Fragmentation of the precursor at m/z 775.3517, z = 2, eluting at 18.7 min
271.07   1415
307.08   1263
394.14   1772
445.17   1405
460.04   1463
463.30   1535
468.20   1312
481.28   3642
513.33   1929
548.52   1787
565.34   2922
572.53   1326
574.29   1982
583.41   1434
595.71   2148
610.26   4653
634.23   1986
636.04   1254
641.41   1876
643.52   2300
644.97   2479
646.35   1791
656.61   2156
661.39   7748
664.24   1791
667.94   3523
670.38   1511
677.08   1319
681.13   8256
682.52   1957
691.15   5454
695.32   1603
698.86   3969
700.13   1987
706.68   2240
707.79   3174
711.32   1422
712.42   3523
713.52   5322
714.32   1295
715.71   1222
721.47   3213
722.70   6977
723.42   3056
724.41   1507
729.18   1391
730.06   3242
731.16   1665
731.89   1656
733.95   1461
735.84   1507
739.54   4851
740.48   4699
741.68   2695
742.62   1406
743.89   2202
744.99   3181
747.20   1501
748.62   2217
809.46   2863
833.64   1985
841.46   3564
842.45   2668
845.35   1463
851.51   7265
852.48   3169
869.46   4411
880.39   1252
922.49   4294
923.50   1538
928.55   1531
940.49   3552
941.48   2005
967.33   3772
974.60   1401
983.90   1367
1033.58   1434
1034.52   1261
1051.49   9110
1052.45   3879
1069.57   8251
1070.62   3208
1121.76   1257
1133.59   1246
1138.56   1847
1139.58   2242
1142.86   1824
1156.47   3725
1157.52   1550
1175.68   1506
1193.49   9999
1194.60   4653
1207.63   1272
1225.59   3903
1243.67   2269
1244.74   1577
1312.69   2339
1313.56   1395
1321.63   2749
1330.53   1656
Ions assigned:
* 307.08 = y3
* 394.14 = y4
* 481.28 = y5
* 610.26 = y6
* 681.13 = y7
* 809.46 = y8
* 880.39 = y9
* 967.33 = y10
* 1193.49 = y12
* 1321.63 = y13
* 661.39 = y13^2
* 583.41 = b5
* 670.38 = b6
* 869.46 = b8
* 940.49 = b9
* 1069.57 = b10
* 1156.47 = b11
* 1243.67 = b12
* 1330.53 = b13
* 664.24 = y7-NH3
* 565.34 = b5-H2O
* 723.42 = b7-H2O
* 922.49 = b9-H2O
* 1051.49 = b10-H2O
* 1138.56 = b11-H2O
* 1139.58 = b11-NH3
* 1225.59 = b12-H2O
* 1312.69 = b13-H2O
* 941.48 = b9 isotope
* 1052.45 = b10-H2O isotope
* 1070.62 = b10 isotope
* 1157.52 = b11 isotope
* 1194.60 = y12 isotope
* 1244.74 = b12 isotope
Match: EVKPESAQAESSSSN [99%]
Modified residues: none
Chemical formula: C61H100N18O29
Calculated mass: 1548.6904 Da
Explained intensity: 45%
Backbone bonds with an ion: 11 of 14
Source protein: PB1 domain-containing protein (mhp683, Q5ZZM4)
Observed mass: 1548.689 Da
Order not fixed by the main ion series: E1-V2, P4-E5, S14-N15

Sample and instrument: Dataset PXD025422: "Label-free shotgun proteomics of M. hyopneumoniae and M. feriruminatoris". Species in the dataset: Mesomycoplasma hyopneumoniae 232 and Mycoplasma feriruminatoris. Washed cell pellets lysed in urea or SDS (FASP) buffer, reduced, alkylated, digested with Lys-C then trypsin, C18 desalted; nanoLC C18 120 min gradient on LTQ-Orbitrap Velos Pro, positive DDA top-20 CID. Recorded for this sample: strain: 232; material: cells; medium: Hayflick medium without glucose with 0.5% sodium pyruvate; time: 48 h growth. enzyme=trypsin. Data were collected with CID fragmentation on LTQ Orbitrap Velos. Fragment m/z values are accurate only to about 0.5.